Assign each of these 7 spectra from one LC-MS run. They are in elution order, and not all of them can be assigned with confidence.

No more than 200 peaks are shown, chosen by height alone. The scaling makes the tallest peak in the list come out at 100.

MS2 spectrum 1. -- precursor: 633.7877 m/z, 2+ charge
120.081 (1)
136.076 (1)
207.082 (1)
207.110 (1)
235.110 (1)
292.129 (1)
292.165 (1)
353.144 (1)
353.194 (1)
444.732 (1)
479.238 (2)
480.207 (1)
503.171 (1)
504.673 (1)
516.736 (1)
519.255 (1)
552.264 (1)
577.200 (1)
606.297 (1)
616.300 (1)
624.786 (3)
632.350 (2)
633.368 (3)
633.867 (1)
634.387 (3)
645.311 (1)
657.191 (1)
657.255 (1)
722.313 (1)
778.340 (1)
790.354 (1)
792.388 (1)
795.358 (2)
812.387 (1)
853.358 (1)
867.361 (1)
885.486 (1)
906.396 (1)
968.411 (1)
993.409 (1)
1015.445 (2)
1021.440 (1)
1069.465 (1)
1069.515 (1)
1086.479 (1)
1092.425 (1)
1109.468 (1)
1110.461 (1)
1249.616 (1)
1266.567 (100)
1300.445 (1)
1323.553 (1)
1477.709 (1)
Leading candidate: YAGYSSC(cam)FRR
Chance of being right: 0.60
Marked peaks: 1266.567 (p); 624.786 (p-H2O²⁺); 795.358 (y6-NH3); 1015.445 (y8-NH3); 136.076 (Y immonium); 516.736 (y8²⁺); 292.129 (b3); 120.081 (F immonium); 235.110 (b2); 552.264 (y9²⁺); 812.387 (y6); 1086.479 (y9-NH3); 207.110 (a2)

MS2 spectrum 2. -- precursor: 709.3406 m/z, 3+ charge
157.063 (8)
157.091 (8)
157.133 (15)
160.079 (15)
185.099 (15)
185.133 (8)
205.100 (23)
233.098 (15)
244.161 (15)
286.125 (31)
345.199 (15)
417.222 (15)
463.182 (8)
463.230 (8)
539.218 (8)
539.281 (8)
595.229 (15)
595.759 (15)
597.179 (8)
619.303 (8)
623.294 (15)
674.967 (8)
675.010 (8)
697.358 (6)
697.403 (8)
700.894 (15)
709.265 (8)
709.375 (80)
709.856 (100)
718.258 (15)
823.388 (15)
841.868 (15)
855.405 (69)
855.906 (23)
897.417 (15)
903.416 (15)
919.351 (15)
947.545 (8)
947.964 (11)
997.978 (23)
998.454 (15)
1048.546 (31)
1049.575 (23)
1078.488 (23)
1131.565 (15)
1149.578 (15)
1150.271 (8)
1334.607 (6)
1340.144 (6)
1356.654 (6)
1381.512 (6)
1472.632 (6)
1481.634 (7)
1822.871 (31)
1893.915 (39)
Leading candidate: MTAISDDDKTPQNYNATIK
Chance of being right: 0.90
Mass error: +0.1 ppm
Bond coverage: 6 of 18
Residues the ladder does not order: S5-K9, P11-K19
Marked peaks: 855.405 (y15²⁺); 1893.915 (y17); 1048.546 (y9); 286.125 (b3-H2O); 1822.871 (y16); 205.100 (a2); 855.906 (y15²⁺ M+1); 997.978 (y18²⁺); 1078.488 (b10); 233.098 (b2); 417.222 (b4); 903.416 (y16-NH3²⁺); 1131.565 (y10-H2O); 1149.578 (y10)

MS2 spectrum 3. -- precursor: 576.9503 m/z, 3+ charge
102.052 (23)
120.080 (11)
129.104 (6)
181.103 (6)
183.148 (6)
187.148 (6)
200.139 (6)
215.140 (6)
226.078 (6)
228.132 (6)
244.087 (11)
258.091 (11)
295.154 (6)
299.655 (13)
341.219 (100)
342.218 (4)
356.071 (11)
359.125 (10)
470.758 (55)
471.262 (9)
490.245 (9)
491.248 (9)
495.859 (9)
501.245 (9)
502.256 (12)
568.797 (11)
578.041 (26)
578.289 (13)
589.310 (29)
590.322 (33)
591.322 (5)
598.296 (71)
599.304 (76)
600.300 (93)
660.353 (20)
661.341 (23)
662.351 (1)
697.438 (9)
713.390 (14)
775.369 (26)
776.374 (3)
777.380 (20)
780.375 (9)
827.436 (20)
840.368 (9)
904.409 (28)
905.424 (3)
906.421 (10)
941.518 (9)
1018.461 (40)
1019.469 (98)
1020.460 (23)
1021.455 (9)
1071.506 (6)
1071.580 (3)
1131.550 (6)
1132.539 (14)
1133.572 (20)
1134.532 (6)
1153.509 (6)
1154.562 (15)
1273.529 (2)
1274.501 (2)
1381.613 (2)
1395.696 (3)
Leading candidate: RFEGVADENIPC(cam)PPK
Chance of being right: 0.99
Mass error: -0.6 ppm
Bond coverage: 9 of 14
Residues the ladder does not order: R1-G4, P13-K15
Marked peaks: 341.219 (y3); 598.296 (y5); 1018.461 (b9); 589.310 (b5); 904.409 (b8); 775.369 (b7); 660.353 (b6); 299.655 (y5²⁺); 120.080 (F immonium); 490.245 (b4); 501.245 (y4); 1131.550 (b10); 129.104 (y1-H2O); 295.154 (b5²⁺); 776.374 (b7 M+1)

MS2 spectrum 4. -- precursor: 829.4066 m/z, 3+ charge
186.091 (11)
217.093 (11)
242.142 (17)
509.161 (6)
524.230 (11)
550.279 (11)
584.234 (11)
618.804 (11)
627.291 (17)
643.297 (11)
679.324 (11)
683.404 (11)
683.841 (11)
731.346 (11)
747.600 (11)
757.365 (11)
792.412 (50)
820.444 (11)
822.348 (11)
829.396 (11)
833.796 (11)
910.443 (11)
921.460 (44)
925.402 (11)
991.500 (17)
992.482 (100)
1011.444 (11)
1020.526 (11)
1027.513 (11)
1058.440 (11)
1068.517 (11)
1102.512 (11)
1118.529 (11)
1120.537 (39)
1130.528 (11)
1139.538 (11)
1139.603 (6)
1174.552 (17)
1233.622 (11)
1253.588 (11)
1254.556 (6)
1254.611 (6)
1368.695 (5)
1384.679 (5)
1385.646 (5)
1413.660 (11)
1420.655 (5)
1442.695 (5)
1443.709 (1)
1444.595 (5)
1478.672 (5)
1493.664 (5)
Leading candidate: MNTSYKETLANLQAELESQTSK
Chance of being right: 0.90
Mass error: -1.1 ppm
Bond coverage: 9 of 21
Residues the ladder does not order: M1-L9, S18-K22
Marked peaks: 992.482 (y9); 792.412 (y7); 921.460 (y8); 1120.537 (y10); 627.291 (b11²⁺); 550.279 (y5); 679.324 (y6); 683.841 (b12²⁺); 1068.517 (b9); 1118.529 (b20-NH3²⁺); 1139.538 (b10); 1233.622 (y11); 1253.588 (b11)

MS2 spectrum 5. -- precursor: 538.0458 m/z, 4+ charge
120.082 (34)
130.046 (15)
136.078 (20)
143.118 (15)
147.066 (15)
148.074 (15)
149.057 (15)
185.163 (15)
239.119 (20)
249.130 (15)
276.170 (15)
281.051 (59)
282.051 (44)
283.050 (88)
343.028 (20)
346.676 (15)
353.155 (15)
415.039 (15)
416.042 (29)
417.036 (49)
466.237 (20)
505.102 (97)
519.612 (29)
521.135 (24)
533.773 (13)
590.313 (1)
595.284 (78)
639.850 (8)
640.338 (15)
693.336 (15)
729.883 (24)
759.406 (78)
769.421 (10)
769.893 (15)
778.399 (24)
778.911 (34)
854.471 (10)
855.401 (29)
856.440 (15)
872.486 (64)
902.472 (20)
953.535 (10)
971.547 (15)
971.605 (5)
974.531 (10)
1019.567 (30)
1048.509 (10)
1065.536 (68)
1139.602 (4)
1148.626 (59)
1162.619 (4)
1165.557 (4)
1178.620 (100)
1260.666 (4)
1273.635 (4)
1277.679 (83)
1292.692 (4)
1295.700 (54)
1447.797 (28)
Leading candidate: FKLSPEGIVIYAERIEER
Chance of being right: 0.90
Mass error: -1.8 ppm
Bond coverage: 7 of 17
Residues the ladder does not order: F1-K2, L3-G7, A12-E13, R14-R18
Marked peaks: 1178.620 (y9); 1277.679 (y10); 759.406 (b7); 1065.536 (y8); 872.486 (b8); 120.082 (F immonium); 1447.797 (b13); 136.078 (Y immonium); 902.472 (y7); 276.170 (b2); 971.547 (b9); 854.471 (b8-H2O); 953.535 (b9-H2O); 1048.509 (y8-NH3); 1260.666 (y10-NH3)

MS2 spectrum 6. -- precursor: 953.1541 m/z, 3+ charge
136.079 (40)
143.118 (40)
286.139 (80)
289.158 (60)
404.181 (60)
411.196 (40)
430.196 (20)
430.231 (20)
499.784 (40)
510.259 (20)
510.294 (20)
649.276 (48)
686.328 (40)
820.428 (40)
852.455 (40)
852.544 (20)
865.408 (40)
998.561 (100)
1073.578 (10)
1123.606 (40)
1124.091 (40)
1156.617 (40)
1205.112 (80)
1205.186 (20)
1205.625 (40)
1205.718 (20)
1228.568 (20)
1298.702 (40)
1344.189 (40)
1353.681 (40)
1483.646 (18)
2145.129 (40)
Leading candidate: GLDYYTGLIYEAVTAASAPPTDAEKLK
Chance of being right: 0.90
Mass error: -1.0 ppm
Bond coverage: 8 of 26
Residues the ladder does not order: G1-L2, G7-T14, S17-A18, P19-K27
Marked peaks: 998.561 (y9); 286.139 (b3); 1205.112 (y23²⁺); 136.079 (Y immonium); 143.118 (a2); 499.784 (y9²⁺); 865.408 (b8-H2O); 1123.606 (y22²⁺); 1156.617 (y11); 1298.702 (y13); 1344.189 (y25²⁺); 2145.129 (y21)

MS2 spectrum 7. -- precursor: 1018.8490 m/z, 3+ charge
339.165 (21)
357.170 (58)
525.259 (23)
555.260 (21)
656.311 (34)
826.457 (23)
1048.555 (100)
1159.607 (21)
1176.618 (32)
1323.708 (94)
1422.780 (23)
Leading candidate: EVQVAEGINEESLFSVFQPVLDVYSQK
Chance of being right: 0.60
Marked peaks: 1048.555 (y9); 1323.708 (y11); 357.170 (b3); 656.311 (b6); 1176.618 (y10); 525.259 (y4); 1422.780 (y12); 339.165 (b3-H2O); 1159.607 (y10-NH3)

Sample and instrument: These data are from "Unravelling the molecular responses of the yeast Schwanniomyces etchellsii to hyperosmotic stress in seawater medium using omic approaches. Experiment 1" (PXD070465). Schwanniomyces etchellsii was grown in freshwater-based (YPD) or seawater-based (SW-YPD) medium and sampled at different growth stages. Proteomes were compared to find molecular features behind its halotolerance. Recorded for this sample: organism: Schwanniomyces etchellsii; strain: CECT 11406; material: yeast cells. Digestion: trypsin. The instrument in this experiment was TripleTOF 6600+.